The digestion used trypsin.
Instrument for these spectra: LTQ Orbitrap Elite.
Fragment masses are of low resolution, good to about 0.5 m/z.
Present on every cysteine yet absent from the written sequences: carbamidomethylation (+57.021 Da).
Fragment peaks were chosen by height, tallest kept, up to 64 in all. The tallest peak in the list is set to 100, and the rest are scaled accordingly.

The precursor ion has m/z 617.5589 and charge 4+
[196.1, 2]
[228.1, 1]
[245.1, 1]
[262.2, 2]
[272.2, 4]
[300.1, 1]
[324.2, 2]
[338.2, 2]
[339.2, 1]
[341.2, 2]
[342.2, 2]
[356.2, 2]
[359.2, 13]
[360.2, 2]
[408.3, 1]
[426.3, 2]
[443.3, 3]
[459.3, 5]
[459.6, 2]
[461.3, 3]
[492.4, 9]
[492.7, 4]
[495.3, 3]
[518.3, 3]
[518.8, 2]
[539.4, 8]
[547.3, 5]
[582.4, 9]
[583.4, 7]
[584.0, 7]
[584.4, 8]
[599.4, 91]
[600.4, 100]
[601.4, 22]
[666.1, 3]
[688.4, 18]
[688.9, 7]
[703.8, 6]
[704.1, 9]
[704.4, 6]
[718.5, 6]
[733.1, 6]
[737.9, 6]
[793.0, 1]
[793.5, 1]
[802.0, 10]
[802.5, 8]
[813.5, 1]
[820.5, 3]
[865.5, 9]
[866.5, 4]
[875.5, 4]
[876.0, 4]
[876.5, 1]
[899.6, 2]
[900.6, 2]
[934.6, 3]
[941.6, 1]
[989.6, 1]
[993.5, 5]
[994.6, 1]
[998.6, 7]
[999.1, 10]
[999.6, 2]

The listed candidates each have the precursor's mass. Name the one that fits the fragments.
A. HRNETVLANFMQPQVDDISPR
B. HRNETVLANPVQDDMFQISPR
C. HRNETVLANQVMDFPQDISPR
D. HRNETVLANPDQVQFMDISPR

Choice D, HRNETVLANPDQVQFMDISPR. b and y ions matched: 10 for A, 15 for B, 12 for C and 19 for D.

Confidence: firm
Fragment ions:
ion	m/z
y2	272.2
y3	359.2
y6	718.5
y7	865.5
y8	993.5
b8++	461.3
b9++	518.3
b12++	688.4
b13++	737.9
b13+++	492.4
b14++	802.0
b15++	875.5
b17++	998.6
b18+++	704.1
y3 13C	360.2
y7 13C	866.5
y8 13C	994.6